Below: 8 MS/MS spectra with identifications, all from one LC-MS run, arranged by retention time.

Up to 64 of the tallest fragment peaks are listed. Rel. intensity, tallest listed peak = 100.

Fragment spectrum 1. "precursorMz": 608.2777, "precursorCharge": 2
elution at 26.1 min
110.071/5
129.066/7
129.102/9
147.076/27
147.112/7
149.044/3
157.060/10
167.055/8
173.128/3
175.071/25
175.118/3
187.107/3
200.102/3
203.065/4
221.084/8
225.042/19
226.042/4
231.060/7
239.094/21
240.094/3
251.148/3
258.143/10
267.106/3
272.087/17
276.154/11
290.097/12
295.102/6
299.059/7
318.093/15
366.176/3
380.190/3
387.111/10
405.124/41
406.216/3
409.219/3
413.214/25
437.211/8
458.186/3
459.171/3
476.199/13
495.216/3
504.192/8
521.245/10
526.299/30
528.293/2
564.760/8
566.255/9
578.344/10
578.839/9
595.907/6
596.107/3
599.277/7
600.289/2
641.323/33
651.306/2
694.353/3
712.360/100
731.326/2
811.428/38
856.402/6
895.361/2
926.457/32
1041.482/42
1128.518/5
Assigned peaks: 147.112 = y1, 276.154 = y2, 413.214 = y3, 526.299 = y4, 641.323 = y5, 712.360 = y6, 811.428 = y7, 406.216 = y7++, 926.457 = y8, 1041.482 = y9, 521.245 = y9++, 1128.518 = y10, 564.760 = y10++, 175.071 = b2, 290.097 = b3, 405.124 = b4, 504.192 = b5, 129.102 = y1-H2O, 258.143 = y2-H2O, 694.353 = y6-H2O, 157.060 = b2-H2O, 272.087 = b3-H2O, 387.111 = b4-H2O, 147.076 = a2, 476.199 = a5, 599.277 = p-H2O++, 203.065 = int SD, 231.060 = int DN[Deamidated], 251.148 = int LH, 267.106 = int HE, 318.093 = int SDN[Deamidated], 366.176 = int DLH, 380.190 = int LHE, 437.211 = int ADLH, 495.216 = int DLHE, 110.071 = Imm-H
Rank 1: SSDN[Deamidated]VADLHEK (very high, 99%)
Mass error: -0.5 ppm
From protein: Proteasome subunit beta type-5 (PSMB5, P28074)
Location: 247-257

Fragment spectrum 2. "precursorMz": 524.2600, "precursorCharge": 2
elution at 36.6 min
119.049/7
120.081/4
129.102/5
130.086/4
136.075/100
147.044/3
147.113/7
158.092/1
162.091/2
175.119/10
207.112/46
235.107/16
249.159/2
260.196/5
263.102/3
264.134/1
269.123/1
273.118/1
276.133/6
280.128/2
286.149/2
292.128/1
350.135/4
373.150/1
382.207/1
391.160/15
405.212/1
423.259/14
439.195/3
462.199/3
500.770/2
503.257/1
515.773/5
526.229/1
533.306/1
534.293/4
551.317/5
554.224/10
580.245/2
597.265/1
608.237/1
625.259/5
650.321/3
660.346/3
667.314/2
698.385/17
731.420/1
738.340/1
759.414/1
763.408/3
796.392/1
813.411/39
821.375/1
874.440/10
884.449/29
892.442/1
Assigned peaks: 147.113 = y1, 260.196 = y2, 423.259 = y3, 551.317 = y4, 698.385 = y5, 813.411 = y6, 884.449 = y7, 235.107 = b2, 350.135 = b3, 625.259 = b5, 129.102 = y1-H2O, 130.086 = y1-NH3, 533.306 = y4-H2O, 534.293 = y4-NH3, 796.392 = y6-NH3, 608.237 = b5-NH3, 207.112 = a2, 597.265 = a5, 263.102 = int DF, 264.134 = int QY-CO, 276.133 = int FQ, 292.128 = int QY, 391.160 = int DFQ, 405.212 = int QYL, 439.195 = int FQY, 462.199 = int ADFQ, 554.224 = int DFQY, 120.081 = Imm-F, 136.075 = Imm-Y
Rank 1: YADFQYLK (very high, 99%)
Mass error: -1.8 ppm
From protein: Proteasome subunit beta type-4 (PSMB4, P28070)
Location: 102-109

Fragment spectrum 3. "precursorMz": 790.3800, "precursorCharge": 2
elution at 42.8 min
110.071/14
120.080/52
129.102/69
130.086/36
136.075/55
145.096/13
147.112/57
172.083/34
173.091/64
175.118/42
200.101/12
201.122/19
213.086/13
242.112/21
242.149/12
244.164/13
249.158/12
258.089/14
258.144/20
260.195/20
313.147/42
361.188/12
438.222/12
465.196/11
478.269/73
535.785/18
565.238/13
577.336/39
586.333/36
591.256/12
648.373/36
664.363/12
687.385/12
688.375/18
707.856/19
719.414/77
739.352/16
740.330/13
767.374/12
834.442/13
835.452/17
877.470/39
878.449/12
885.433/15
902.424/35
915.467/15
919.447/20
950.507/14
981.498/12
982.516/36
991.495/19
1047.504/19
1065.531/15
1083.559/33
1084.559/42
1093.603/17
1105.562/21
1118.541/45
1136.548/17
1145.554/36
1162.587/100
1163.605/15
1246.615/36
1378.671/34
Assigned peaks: 147.112 = y1, 260.195 = y2, 478.269 = y4, 577.336 = y5, 648.373 = y6, 719.414 = y7, 877.470 = y9, 1105.562 = y11, 1162.587 = y12, 129.102 = y1-H2O, 130.086 = y1-NH3, 1145.554 = y12-NH3, 242.149 = int AAV, 258.144 = int AVS
Rank 1: [Carbamyl]-TC[Carbamidomethyl]IGNNSAAAVSMLK (very high, 98%)
Mass error: -2.5 ppm
From protein: Proteasome subunit alpha type-4 (PSMA4, P25789)
Location: 162-176

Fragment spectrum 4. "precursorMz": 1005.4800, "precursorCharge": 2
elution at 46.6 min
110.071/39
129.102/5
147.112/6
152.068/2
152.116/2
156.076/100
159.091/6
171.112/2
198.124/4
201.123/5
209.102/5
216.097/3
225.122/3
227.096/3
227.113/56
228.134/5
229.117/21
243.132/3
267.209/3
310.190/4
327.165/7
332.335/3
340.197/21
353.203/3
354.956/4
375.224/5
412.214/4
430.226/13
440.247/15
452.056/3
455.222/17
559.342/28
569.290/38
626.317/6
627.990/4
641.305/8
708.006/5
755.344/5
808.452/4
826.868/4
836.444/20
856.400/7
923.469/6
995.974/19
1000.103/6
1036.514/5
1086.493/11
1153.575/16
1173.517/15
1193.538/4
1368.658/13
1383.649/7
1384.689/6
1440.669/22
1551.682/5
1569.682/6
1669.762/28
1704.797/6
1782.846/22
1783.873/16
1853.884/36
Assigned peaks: 156.076 = y1, 227.113 = y2, 340.197 = y3, 455.222 = y4, 641.305 = y5, 755.344 = y6, 856.400 = y7, 1086.493 = y9, 1173.517 = y10, 1383.649 = y12, 1440.669 = y13, 209.102 = y2-H2O, 1551.682 = y14-H2O, 171.112 = a2, 201.123 = int LS, 216.097 = int TN, 225.122 = int EI-H2O, 229.117 = int VE, 243.132 = int EI, 110.071 = Imm-H, 159.091 = Imm-W
Rank 1: [Acetyl]-GVEIEGPLSTETNWDIAH (high, 90%)
Mass error: +3.8 ppm
From protein: Proteasome subunit beta type-4 (PSMB4, P28070)
Location: 241-258

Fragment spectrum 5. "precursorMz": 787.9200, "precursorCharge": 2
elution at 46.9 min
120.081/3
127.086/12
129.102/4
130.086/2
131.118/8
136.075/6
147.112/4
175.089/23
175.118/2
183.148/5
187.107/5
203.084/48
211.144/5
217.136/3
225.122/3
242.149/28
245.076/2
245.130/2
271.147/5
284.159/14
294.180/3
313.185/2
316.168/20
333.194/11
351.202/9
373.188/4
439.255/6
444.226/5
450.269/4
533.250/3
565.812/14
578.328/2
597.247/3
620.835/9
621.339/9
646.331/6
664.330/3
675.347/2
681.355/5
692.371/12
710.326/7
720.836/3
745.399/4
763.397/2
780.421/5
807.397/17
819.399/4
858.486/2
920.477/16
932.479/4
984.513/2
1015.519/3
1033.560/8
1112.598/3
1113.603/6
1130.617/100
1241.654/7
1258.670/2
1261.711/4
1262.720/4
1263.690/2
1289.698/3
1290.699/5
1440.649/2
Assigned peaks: 147.112 = y1, 294.180 = y2, 351.202 = y3, 450.269 = y4, 578.328 = y5, 692.371 = y6, 807.397 = y7, 920.477 = y8, 1033.560 = y9, 1130.617 = y10, 565.812 = y10++, 1258.670 = y11, 203.084 = b2, 316.168 = b3, 444.226 = b4, 129.102 = y1-H2O, 130.086 = y1-NH3, 675.347 = y6-NH3, 1112.598 = y10-H2O, 1241.654 = y11-NH3, 620.835 = y11-H2O++, 175.089 = a2, 183.148 = int PL-CO, 211.144 = int PL, 217.136 = int ML-CO, 242.149 = int LQ, 245.130 = int ML, 373.188 = int MLQ, 439.255 = int PLLD, 681.355 = int PLLDNQ, 120.081 = Imm-F, 621.339 = y11-H2O++ iso1, 1113.603 = y10-H2O iso1
Rank 1: AMLQPLLDNQVGFK selected as M+1 (high, 90%)
From protein: Proteasome subunit beta type-1 (PSMB1, P20618)
Location: 171-184

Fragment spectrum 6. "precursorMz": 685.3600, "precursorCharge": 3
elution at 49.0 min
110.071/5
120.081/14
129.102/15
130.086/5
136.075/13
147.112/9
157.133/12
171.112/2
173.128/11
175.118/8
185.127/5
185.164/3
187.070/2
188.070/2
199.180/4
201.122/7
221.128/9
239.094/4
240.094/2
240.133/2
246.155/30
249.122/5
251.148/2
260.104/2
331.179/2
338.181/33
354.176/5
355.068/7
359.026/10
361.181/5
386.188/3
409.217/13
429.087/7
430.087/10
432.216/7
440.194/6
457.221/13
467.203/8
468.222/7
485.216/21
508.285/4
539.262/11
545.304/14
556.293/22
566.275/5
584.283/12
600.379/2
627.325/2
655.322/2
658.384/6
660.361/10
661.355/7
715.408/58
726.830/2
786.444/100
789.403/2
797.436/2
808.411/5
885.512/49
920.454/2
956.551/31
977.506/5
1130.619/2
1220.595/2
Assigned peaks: 175.118 = y1, 246.155 = y2, 361.181 = y3, 432.216 = y4, 545.304 = y5, 658.384 = y6, 715.408 = y7, 786.444 = y8, 885.512 = y9, 956.551 = y10, 157.133 = int LA-CO, 171.112 = int AV, 185.127 = int LA, 187.070 = int AD, 260.104 = int GMA, 110.071 = Imm-H, 120.081 = Imm-F
Rank 1: [Acetyl]-FNVDRHVGMAVAGLLADAR (high, 90%)
Mass error: +2.6 ppm
From protein: Proteasome subunit alpha type-3 (PSMA3, P25788)
Location: 68-86

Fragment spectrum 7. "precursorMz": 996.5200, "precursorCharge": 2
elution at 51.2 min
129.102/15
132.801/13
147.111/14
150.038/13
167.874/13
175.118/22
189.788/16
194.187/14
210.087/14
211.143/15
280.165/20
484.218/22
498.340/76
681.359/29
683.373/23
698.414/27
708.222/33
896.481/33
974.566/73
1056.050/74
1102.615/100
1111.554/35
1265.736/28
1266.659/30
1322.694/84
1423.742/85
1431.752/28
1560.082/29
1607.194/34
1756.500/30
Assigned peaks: 175.118 = y1, 498.340 = y4, 698.414 = y6, 974.566 = y8, 1102.615 = y10, 1322.694 = y12, 1423.742 = y13, 896.481 = y17++, 211.143 = int PL
Rank 1: EAPSLATGYGAYLAQ[Deamidated]PLLR (high, 90%)
Mass error: -5.5 ppm
From protein: Proteasome subunit beta type-4 (PSMB4, P28070)
Location: 178-196

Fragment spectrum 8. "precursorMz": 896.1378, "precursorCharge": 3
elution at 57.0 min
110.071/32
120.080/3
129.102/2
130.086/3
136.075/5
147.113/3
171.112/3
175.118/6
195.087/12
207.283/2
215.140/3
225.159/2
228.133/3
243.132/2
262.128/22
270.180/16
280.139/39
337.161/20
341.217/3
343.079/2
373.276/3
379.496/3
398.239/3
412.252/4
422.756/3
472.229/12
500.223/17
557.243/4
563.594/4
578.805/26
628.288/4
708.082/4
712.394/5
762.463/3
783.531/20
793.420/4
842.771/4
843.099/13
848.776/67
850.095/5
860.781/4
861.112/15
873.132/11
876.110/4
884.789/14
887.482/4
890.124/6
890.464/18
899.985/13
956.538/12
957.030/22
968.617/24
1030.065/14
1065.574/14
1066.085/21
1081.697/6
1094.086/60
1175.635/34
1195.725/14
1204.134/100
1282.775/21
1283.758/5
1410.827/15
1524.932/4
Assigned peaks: 175.118 = y1, 578.805 = y9++, 899.985 = y15++, 956.538 = y16++, 1030.065 = y17++, 1065.574 = y18++, 1094.086 = y19++, 1175.635 = y20++, 1204.134 = y21++, 848.776 = y22+++, 280.139 = b3, 337.161 = b4, 500.223 = b5, 557.243 = b6, 628.288 = b7, 262.128 = b3-H2O, 472.229 = a5, 890.124 = p-H2O+++, 890.464 = p-NH3+++, 195.087 = int HG, 215.140 = int LT, 110.071 = Imm-H, 120.080 = Imm-F, 136.075 = Imm-Y, 1066.085 = y18++ iso1
Rank 1: AAHGYGAFLTLSILDRYYTPTISR (high, 90%)
Mass error: +0.0 ppm
From protein: Proteasome subunit beta type-2 (PSMB2, P49721)
Location: 130-153

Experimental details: Sample origin: Homo sapiens. Fragmentation | HCD.